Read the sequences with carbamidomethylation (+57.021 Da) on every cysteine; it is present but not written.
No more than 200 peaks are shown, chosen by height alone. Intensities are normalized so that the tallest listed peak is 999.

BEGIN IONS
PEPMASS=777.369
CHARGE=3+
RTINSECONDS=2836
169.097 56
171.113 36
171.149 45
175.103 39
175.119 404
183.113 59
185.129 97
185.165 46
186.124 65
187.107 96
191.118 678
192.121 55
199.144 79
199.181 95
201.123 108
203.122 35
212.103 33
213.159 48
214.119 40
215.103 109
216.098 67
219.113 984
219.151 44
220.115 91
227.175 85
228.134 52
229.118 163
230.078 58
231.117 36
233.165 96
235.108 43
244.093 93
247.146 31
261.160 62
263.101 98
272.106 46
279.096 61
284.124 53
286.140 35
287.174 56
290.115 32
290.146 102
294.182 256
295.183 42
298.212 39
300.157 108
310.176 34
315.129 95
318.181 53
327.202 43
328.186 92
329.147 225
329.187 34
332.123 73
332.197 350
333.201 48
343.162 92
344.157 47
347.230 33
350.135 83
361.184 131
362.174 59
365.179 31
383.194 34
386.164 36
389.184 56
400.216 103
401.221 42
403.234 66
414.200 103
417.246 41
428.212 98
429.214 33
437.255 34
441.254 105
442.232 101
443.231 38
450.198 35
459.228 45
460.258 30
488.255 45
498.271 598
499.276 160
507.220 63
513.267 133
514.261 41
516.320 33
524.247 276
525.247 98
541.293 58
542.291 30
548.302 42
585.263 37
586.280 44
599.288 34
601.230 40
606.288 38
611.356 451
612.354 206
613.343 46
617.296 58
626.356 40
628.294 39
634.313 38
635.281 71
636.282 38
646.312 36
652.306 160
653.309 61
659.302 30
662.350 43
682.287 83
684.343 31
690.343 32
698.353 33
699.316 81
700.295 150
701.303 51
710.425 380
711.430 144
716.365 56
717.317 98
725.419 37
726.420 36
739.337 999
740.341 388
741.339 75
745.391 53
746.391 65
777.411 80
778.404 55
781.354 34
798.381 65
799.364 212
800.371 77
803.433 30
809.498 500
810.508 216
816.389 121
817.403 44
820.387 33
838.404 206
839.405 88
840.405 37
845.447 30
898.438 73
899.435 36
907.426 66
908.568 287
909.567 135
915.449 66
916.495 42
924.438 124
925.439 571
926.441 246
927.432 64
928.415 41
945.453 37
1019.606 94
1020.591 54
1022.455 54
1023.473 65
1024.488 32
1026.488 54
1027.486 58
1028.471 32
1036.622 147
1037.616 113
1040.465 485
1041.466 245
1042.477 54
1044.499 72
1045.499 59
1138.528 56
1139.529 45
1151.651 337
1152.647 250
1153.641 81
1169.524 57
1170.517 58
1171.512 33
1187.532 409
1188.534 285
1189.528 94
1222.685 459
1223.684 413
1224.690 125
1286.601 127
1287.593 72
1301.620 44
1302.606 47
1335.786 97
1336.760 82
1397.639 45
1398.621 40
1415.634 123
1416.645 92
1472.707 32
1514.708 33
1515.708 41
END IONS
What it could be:
  VDNVGTMVVEVFDSVSQYADR (confident)
Modified residues: none
Formula: C100H156N26O36S
Explained intensity: 41%
Taxon: Trichuris suis
Order taken from the database: V1-D2, G5-T6
What each peak is: 739.34 y(6) | 925.44 y(8) | 1040.47 y(9) | 1187.53 y(10) | 175.12 y(1) | 740.34 y(6) isotope | 1188.53 y(10) isotope | 524.25 y(4) | 926.44 y(8) isotope | 1041.47 y(9) isotope | 329.15 b(3) | 799.36 b(8)-NH3 | 838.40 y(7) | 652.31 y(5) | 700.30 b(7)-NH3 | 361.18 y(3) | 1286.60 y(11) | 1415.63 y(12) | 816.39 b(8) | 215.10 b(2) | 400.22 a(4) | 290.15 y(2) | 525.25 y(4) isotope | 717.32 b(7) | 428.21 b(4) | 187.11 a(2) | 1189.53 y(10) 2nd isotope | 1416.65 y(12) isotope | 328.19 int(VVE) | 839.41 y(7) isotope | 350.14 int(FDS) | 699.32 b(7)-H2O | 800.37 b(8)-NH3 isotope | 741.34 y(6) 2nd isotope | 332.12 int(FDS-H2O) | 898.44 b(9)-NH3 | 1044.50 b(10) | 635.28 y(5)-NH3 | 907.43 y(8)-H2O | 798.38 b(8)-H2O | 507.22 y(4)-NH3 | 653.31 y(5) isotope | 362.17 int(VFD) | 1045.50 b(10) isotope | 1027.49 b(10)-NH3 | 1170.52 y(10)-NH3 | 1169.52 y(10)-H2O | 389.18 int(VGTM) | 1042.48 y(9) 2nd isotope | 1022.46 y(9)-H2O | 1026.49 b(10)-H2O | 701.30 b(7)-NH3 isotope | 344.16 y(3)-NH3 | 272.11 int(GTM-H2O) | 459.23 int(MVVE) | 1397.64 y(12)-H2O | 586.28 b(6) | 401.22 a(4) isotope | 1515.71 y(13) isotope | 1398.62 y(12)-NH3 | 636.28 y(5)-NH3 isotope | 585.26 y(10)-H2O++ | 840.41 y(7) 2nd isotope | 386.16 int(DNVG) | 899.44 b(9)-NH3 isotope | 450.20 int(SQYA) | 329.19 int(VVE) isotope | 310.18 int(VVE-H2O) | 1514.71 y(13) | 1171.51 y(10)-NH3 isotope | 429.21 b(4) isotope | 820.39 y(7)-H2O | 290.12 int(GTM)
Probably co-isolated: AFIADQVVVIGFFK, charge 2, m/z 777.44; its peaks: 219.11 b(2) | 294.18 y(2) | 332.20 b(3) | 403.23 b(4) | 498.27 y(4) | 611.36 y(5) | 710.43 y(6) | 745.39 b(7) | 1036.62 y(9) | 1151.65 y(10) | 1222.69 y(11)

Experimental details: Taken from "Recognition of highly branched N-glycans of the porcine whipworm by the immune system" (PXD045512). Taxon: Trichuris suis. The study characterises N-glycans of the porcine whipworm Trichuris suis and tests their recognition by lectins, C-reactive protein and infected pig sera using a natural glycan microarray. The deposited LC-MS/MS run is a proteomic identification of a selected SDS-PAGE gel band from worm material. The protease used was trypsin. Acquisition was done on Q Exactive.